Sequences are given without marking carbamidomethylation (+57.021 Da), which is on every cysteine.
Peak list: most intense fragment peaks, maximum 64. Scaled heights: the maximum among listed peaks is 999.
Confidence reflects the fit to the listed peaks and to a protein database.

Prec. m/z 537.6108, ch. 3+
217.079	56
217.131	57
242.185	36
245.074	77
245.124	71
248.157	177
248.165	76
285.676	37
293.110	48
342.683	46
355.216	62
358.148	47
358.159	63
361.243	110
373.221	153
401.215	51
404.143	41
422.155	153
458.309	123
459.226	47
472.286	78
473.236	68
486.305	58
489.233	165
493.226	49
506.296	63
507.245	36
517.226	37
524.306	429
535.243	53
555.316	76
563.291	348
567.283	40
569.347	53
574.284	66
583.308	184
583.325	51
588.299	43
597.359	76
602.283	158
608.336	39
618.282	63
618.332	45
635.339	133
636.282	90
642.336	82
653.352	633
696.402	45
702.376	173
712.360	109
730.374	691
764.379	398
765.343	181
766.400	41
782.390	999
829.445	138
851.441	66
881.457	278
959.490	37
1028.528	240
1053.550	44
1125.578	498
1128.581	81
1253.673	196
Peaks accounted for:
248.16 → y2+ +TK
361.24 → y3+ +L
524.31 → y4+ +Y
653.35 → y5+ +E
782.39 → y6+ +E
881.46 → y7+ +V
1028.53 → y8+ +F
1125.58 → y9+ +P
563.29 → y9++
1253.67 → y10+ +K
245.07 → b2+ +DE
358.16 → b3+ +L
583.31 → b5+ +KP
730.37 → b6+ +F
829.45 → b7+ +V
506.30 → y4-H2O+
635.34 → y5-H2O+
764.38 → y6-H2O+
618.33 → y10-H2O++
712.36 → b6-H2O+
217.08 → a2+
702.38 → a6+
242.19 → internal LK
293.11 → internal EY
373.22 → internal KPF
404.14 → internal EEY-H2O
422.16 → internal EEY
472.29 → internal KPFV
473.24 → internal PFVE
486.31 → internal LKPF
507.25 → internal EYLT
602.28 → internal PFVEE
765.34 → internal PFVEEY
Sequence: DELKPFVEEYLTK - 0.99
Modified residues: none; Chemical formula: C75H115N15O24; Intensity explained: 79%; Bonds covered: 10 of 12; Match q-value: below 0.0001; Observed mass: 1609.811 Da; Stretches of unproven order: D1-E2, T12-K13

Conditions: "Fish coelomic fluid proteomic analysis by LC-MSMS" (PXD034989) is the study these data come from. Protease: trypsin. Tandem mass spectra were obtained on timsTOF Pro.